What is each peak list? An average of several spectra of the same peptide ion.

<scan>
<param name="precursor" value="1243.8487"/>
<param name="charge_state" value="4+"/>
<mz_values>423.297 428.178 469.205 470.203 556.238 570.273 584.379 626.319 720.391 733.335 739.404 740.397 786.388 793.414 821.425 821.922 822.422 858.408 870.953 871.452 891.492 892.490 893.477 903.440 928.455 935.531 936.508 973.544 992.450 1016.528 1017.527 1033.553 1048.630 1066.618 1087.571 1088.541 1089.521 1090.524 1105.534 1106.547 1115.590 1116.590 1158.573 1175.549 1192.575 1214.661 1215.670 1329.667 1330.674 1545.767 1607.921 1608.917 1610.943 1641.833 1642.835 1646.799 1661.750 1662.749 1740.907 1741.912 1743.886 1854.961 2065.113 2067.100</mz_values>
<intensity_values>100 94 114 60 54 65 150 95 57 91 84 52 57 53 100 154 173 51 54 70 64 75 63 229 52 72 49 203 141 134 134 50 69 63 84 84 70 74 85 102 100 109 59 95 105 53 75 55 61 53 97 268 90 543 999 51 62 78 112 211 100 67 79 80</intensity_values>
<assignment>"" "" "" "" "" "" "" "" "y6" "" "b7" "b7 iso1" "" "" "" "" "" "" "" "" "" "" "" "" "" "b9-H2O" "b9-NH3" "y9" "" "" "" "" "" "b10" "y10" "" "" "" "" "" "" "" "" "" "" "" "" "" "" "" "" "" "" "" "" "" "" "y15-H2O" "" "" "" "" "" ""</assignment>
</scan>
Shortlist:
- LVGQNQVITIPEGNTQPLEYFAAEYQMGLSN(+0.98)MM(+15.99)EANPGVDTFLPK | 25%
- LVGQNQVITIPEGNTQPLEYFAAEYQMGLSN(+0.98)M(+15.99)MEANPGVDTFLPK | 20%
- LVGQNQVITIPEGNTQPLEYFAAEYQM(+15.99)GLSN(+0.98)MMEANPGVDTFLPK | 5%
Too few site-determining ions to place the modification firmly.

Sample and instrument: Organism of origin: Escherichia coli. Fragmentation: HCD.